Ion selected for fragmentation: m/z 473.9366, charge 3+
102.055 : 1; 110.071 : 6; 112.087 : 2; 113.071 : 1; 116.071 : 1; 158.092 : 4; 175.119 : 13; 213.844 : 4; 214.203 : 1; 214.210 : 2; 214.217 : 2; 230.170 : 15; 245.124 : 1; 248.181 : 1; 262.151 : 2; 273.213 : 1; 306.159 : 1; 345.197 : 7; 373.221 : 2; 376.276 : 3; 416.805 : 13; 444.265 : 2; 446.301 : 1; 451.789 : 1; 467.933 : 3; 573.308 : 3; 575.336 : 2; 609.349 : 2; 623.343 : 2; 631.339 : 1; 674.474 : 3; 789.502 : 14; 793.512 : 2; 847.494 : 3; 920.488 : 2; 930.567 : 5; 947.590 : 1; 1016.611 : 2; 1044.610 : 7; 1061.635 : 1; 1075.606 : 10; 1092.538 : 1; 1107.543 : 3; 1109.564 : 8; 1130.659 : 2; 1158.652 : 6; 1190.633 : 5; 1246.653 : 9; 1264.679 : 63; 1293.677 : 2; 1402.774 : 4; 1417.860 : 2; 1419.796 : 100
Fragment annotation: 175.119: y1 | 262.151: y2 | 847.494: y5 | 1075.606: y7 | 345.197: b1 | 444.265: b2 | 573.308: b3 | 930.567: b4 | 1044.610: b5 | 1158.652: b6 | 623.343: b7++ | 158.092: y1-NH3 | 245.124: y2-NH3 | 1016.611: a5 | 1130.659: a6 | 467.933: parent-H2O+++ | 1419.796: parent | 102.055: imm E | 112.087: imm R-NH3 | 230.170: cleaved tag
Ranking:
1. (tmt)-DVEK(tmt)NNSR 99%
Modifications: a TMT 6/10/11-plex tag on the N-terminus and a TMT 6/10/11-plex tag on K4; Molecular formula: C53[13C]8H104N16[15N]2O20; Theoretical neutral mass: 1418.7883 Da; Bond coverage: 7 of 7; Neutral mass: 1418.788 Da; Specificity: one end was not made by the enzyme; Order not fixed by the main ion series: none

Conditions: The biological material was derived from Homo sapiens. Recorded for this sample: material: esophageal biopsy; multiplexed: Barrett's esophagus, paired adjacent normal and non-Barrett's control biopsies. Proteolysis was carried out with trypsin. Tandem mass spectra were obtained on Q Exactive HF-X. Fragment m/z values are singly charged equivalents where a charge could be assigned, and as recorded otherwise.